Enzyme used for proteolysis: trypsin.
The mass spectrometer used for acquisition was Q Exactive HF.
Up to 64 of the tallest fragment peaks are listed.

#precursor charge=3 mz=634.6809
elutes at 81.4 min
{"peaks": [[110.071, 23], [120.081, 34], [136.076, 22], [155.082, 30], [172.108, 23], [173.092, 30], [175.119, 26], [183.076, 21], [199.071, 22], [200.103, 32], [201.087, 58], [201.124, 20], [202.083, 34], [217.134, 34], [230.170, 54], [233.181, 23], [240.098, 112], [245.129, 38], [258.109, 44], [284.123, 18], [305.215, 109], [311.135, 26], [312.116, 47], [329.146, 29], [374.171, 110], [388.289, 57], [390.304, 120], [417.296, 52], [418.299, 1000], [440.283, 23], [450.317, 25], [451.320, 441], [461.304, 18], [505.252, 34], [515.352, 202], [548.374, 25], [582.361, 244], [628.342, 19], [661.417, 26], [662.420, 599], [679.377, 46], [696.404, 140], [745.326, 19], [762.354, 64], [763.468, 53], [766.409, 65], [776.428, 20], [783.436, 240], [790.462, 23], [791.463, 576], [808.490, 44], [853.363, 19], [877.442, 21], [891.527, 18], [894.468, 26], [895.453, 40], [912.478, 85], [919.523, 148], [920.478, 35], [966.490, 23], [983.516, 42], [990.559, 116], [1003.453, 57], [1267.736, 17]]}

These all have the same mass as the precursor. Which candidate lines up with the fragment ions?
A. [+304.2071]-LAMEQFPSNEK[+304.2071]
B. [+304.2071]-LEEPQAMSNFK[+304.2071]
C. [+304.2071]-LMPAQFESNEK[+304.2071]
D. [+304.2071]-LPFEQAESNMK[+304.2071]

Answer D: [+304.2071]-LPFEQAESNMK[+304.2071].

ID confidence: 99%
Assignments:
120.08: Imm-F
172.11: internal QA-CO
173.09: internal AE-CO
183.08: internal AE-H2O
200.10: internal QA
201.09: internal AE
202.08: internal SN
217.13: internal PF-CO
240.10: internal EQ-H2O
245.13: internal PF
258.11: internal EQ
305.22: whole tag
311.14: internal EQA-H2O
329.15: internal EQA
374.17: internal PFE
390.30: a1
418.30: b1
451.32: y1
515.35: b2
582.36: y2
662.42: b3
679.38: y3-NH3
696.40: y3
763.47: a4
766.41: y4-NH3
783.44: y4
791.46: b4
891.53: a5
894.47: y5-H2O
895.45: y5-NH3
912.48: y5
919.52: b5
966.49: y6-NH3
983.52: y6
990.56: b6